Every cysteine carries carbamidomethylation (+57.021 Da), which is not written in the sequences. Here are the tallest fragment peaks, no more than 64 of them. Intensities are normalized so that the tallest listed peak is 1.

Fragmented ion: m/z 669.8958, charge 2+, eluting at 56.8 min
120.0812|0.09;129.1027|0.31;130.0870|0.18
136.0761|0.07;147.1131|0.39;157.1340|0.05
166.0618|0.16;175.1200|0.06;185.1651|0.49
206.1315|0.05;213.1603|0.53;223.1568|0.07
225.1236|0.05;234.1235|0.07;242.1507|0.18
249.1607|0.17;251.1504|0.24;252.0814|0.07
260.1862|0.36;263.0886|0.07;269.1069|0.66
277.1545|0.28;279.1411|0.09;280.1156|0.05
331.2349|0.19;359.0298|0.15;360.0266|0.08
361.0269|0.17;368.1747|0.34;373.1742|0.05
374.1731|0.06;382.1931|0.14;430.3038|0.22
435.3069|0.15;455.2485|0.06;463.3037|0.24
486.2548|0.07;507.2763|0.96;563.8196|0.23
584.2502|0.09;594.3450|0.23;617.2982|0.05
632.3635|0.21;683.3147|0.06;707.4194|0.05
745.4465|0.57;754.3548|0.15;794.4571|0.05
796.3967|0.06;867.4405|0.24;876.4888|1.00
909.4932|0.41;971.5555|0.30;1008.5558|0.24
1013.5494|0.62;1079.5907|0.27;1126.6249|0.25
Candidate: LVIHMLSDVALK, probability 0.99
Molecular formula: C61H107N15O16S
Calculated mass: 1337.7741 Da
Error: +2.2 ppm
Explained intensity: 71%
Backbone bonds with an ion: 10 of 11
Protein match: Urease subunit gamma 2 (ureA2, Q57CF0)
Protein's organism: Brucella abortus
Matched peaks: {"129.10": "y1-H2O", "130.09": "y1-NH3", "147.11": "y1", "185.17": "a2", "213.16": "b2", "223.16": "IH-CO internal", "251.15": "IH internal", "269.11": "HM internal", "331.23": "y3", "373.17": "SDVA internal", "382.19": "IHM internal", "430.30": "y4", "435.31": "a4", "455.25": "b8++", "463.30": "b4", "507.28": "y9++", "563.82": "y10++", "594.35": "b5", "632.36": "y6", "745.45": "y7", "794.46": "b7", "876.49": "y8", "909.49": "b8", "1008.56": "b9", "1013.55": "y9", "1079.59": "b10", "1126.62": "y10"}

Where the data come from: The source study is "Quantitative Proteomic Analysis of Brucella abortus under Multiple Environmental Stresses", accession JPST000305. The sample was obtained from Brucella abortus. Conditions of this sample: strain: 104-M; material: cells. Protein digestion was performed with trypsin. Which instrument? Q Exactive.